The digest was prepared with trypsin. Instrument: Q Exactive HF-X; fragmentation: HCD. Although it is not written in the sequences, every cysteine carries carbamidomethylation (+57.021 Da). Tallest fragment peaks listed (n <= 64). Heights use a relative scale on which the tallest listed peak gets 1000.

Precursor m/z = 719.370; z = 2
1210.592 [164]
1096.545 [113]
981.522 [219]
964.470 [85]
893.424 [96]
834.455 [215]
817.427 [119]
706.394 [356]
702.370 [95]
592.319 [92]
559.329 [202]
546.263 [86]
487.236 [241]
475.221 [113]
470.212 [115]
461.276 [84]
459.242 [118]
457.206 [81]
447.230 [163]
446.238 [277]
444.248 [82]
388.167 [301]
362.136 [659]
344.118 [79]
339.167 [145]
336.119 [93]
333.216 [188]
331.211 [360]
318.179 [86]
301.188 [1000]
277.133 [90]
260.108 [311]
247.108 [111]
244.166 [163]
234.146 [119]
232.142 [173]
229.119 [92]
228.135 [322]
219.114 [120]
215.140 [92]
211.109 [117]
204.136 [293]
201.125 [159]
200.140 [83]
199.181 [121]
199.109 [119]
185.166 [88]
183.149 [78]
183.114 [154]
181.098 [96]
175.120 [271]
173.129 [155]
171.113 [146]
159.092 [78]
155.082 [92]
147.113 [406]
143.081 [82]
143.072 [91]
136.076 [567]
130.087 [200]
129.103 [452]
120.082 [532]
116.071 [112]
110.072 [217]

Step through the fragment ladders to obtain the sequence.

Precursor m/z 719.370, charge 2+, neutral mass 1436.725 Da.

y series, reading in from the C-terminus, initial value water plus a proton (19.018):
y1 175.120: +156.102 = R
y2 232.142: +57.022 = G
y3 331.211: +99.069 = V
y4 446.238: +115.027 = D
y5 559.329: +113.091 = L/I
y6 706.394: +147.065 = F
y7 834.455: +128.061 = Q
y8 981.522: +147.067 = F
y9 1096.545: +115.023 = D
y10 1210.592: +114.047 = N
From the end of the y ladder to the whole peptide (MH+): 227.14 = possibly A + R, or L/I + N, or Q + V (order not shown)

b ladder, starting at 1.007 for a proton, read from the N-terminus:
b2 228.135: +227.128 = possibly A + R, or L/I + N, or Q + V (order not shown)
b4 457.206: +229.071 = possibly D + N (order not shown)

Sequence with mass gaps: [gap 227.128]NDFQFLDVGR. I and L are not distinguished.

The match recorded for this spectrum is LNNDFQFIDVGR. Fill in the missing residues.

- LN: calculated 227.127, observed 227.128
Peptide mass: 1436.705 Da (calculated).

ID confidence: very likely, 90%
Peak labels:
  120.082 Imm-F
  175.120 y1
  200.140 a2
  211.109 b2-NH3
  228.135 b2
  232.142 y2
  331.211 y3
  446.238 y4
  457.206 b4
  559.329 y5
  706.394 y6
  817.427 y7-NH3
  834.455 y7
  981.522 y8
  1096.545 y9
  1210.592 y10